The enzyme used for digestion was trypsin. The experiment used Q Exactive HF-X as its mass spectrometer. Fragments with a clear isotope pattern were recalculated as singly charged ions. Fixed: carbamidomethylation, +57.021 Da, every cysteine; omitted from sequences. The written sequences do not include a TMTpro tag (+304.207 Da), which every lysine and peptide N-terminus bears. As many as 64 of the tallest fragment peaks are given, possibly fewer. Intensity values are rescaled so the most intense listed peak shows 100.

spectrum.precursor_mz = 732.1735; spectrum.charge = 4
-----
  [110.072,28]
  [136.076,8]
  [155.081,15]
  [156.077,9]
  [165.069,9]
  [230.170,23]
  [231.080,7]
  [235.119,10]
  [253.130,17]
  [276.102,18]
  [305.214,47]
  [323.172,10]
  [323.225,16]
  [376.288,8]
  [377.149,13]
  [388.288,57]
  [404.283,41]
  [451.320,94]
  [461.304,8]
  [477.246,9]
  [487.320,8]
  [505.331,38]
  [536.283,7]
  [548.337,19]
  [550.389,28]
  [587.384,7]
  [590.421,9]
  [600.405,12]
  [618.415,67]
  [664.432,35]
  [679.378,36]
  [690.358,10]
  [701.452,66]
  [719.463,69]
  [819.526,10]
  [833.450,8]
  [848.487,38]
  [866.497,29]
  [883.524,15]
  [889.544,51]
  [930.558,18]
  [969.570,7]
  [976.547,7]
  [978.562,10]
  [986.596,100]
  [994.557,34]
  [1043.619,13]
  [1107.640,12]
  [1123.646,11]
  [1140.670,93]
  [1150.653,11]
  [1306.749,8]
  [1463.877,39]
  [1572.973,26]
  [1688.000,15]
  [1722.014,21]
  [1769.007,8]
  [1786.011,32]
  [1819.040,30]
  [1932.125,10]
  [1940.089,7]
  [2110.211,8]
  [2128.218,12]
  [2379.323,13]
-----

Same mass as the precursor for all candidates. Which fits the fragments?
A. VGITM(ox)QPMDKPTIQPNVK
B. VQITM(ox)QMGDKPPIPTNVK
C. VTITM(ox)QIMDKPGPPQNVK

The answer is VTITM(ox)QIMDKPGPPQNVK, option C.

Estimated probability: 99%
Peak annotations: 155.081 (PG internal), 276.102 (M(ox)Q internal), 305.214 (tag ion), 323.172 (PPQ internal), 376.288 (a1), 377.149 (TM(ox)Q internal), 404.283 (b1), 451.320 (y1), 477.246 (PGPPQ internal), 487.320 (b2-H2O), 505.331 (b2), 536.283 (PPQNV internal), 548.337 (DK internal), 550.389 (y2), 587.384 (KPG internal), 590.421 (a3), 600.405 (b3-H2O), 618.415 (b3), 664.432 (y3), 679.378 (MDK internal), 701.452 (b4-H2O), 719.463 (b4), 848.487 (b5-H2O), 866.497 (b5), 889.544 (y5), 930.558 (b6-CH4SO), 969.570 (y6-NH3), 976.547 (b6-H2O), 986.596 (y6), 994.557 (b6), 1043.619 (y7), 1107.640 (b7), 1123.646 (y8-NH3), 1140.670 (y8), 1572.973 (y9), 1688.000 (y10), 1722.014 (b10-CH4SO), 1786.011 (b10), 1819.040 (y11), 1932.125 (y12), 1940.089 (b12)